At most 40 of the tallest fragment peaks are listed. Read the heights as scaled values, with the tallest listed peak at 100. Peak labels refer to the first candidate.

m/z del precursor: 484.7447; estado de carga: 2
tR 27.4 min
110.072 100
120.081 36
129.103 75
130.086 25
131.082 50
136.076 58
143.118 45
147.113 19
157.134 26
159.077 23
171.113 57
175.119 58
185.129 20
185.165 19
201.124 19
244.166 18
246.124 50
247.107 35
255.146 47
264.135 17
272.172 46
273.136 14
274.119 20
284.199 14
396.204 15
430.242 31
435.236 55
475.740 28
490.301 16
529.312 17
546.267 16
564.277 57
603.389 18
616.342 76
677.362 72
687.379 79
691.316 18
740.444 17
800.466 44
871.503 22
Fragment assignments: [(136.076, "imm. Y"), (175.119, "y1"), (255.146, "y2-NH3"), (264.135, "a2"), (272.172, "y2"), (274.119, "b2-H2O"), (435.236, "y3"), (475.740, "precursor-H2O++"), (546.267, "y4-H2O"), (564.277, "y4"), (677.362, "y5")]
Likeliest peptide: QYLEYPR, probability 98%
PTMs: none
Monoisotopic mass: 967.4763 Da
Share of listed intensity explained: 32%
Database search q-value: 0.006

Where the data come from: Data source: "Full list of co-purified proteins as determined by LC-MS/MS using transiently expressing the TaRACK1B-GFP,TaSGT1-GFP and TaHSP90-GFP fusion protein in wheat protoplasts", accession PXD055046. The sample was prepared from Triticum aestivum. The sample: material: protoplasts; genotype: transient expression of TaSGT1-GFP; treatment: bait TaSGT1-GFP; time: 16 h after transfection; extract: immunoprecipitation eluate. The digestion used trypsin. Fragmentation = HCD.